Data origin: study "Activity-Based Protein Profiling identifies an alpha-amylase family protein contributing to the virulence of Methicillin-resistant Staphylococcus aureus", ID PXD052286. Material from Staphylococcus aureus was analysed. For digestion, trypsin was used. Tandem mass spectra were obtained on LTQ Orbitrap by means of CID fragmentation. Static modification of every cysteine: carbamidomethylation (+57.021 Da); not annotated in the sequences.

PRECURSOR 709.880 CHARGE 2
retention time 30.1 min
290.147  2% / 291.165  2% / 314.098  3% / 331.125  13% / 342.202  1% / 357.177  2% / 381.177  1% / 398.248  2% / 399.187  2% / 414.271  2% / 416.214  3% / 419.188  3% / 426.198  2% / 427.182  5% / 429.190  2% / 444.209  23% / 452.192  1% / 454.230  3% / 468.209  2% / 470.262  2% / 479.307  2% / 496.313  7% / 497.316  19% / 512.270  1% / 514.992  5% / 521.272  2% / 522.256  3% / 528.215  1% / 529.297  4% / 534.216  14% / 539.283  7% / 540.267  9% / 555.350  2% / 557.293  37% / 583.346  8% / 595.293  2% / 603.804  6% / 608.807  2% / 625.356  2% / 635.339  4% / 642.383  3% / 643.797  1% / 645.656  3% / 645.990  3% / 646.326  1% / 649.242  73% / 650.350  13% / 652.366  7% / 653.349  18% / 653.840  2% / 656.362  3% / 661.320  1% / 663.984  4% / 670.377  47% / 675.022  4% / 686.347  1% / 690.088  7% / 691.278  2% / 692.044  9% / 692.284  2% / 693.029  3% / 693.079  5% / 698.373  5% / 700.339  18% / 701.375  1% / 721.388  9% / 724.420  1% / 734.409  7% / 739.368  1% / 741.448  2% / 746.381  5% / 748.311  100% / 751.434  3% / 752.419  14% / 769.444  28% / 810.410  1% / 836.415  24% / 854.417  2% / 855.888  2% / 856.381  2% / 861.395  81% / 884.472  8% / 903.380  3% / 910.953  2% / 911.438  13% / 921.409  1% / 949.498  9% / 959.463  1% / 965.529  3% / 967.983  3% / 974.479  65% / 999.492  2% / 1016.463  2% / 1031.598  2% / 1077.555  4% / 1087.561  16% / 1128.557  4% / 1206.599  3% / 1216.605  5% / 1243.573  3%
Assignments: 291.165 y3 +GSK, 454.230 y4 +Y, 650.350 y6 +PV, 721.388 y7 +A, 836.415 y8 +D, 949.498 y9 +L, 1077.555 y10 +Q, 539.283 y10 2+, 1206.599 y11 +E, 603.804 y11 2+, 342.202 b3 +VLE, 470.262 b4 +Q, 583.346 b5 +L, 698.373 b6 +D, 965.529 b9 +APV, 595.293 y11-NH3 2+, 555.350 a5, 670.377 a6
Hits:
  VLEQLDAPVYGSK (confidence 0.90)
Modified residues: none
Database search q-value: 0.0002
Source protein: Ribonuclease J 2 (rnj2, Q99UJ7)
Precursor neutral mass: 1417.745 Da
Specificity: one end was not made by the enzyme
Order taken from the database: V1-L2, P8-V9, G11-K13